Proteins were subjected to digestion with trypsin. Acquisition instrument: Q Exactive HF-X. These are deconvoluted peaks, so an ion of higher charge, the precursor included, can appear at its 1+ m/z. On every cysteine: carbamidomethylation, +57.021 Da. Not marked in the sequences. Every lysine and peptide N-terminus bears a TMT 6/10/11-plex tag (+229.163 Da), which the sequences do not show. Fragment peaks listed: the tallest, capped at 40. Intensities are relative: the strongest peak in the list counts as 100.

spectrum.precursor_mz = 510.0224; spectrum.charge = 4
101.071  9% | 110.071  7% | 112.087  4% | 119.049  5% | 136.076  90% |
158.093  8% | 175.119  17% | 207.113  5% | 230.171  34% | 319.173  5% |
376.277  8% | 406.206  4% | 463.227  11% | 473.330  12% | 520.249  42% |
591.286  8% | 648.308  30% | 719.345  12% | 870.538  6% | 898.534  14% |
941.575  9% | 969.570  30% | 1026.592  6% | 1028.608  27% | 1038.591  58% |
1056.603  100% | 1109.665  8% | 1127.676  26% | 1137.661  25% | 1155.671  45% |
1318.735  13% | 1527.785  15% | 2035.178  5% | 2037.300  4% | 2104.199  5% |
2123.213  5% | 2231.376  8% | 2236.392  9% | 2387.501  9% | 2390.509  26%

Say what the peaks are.
175.12 is y_1 +R, 319.17 is y_3 +GS, 406.21 is y_4 +S, 463.23 is y_5 +G, 520.25 is y_6 +G, 591.29 is y_7 +A, 648.31 is y_8 +G, 719.35 is y_9 +A, 898.53 is b_7, 969.57 is b_8 +A, 1056.60 is b_9 +S, 1155.67 is b_10 +V, 1318.74 is b_11 +Y, 158.09 is y_1-NH3, 1038.59 is b_9-H2O, 1137.66 is b_10-H2O, 870.54 is a_7, 941.58 is a_8, 1028.61 is a_9, 1127.68 is a_10, 112.09 is R-NH3 immonium, 136.08 is Y immonium, 230.17 is tag ion

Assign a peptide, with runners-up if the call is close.
ARPVSSAASVYAGAGGSGSR
How sure: 99%

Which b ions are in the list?
b7, b8, b9, b10 and b11.

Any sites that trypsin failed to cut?
None were missed.

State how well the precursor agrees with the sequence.
Calculation gives m/z 510.0223, hence an error of +0.1 ppm.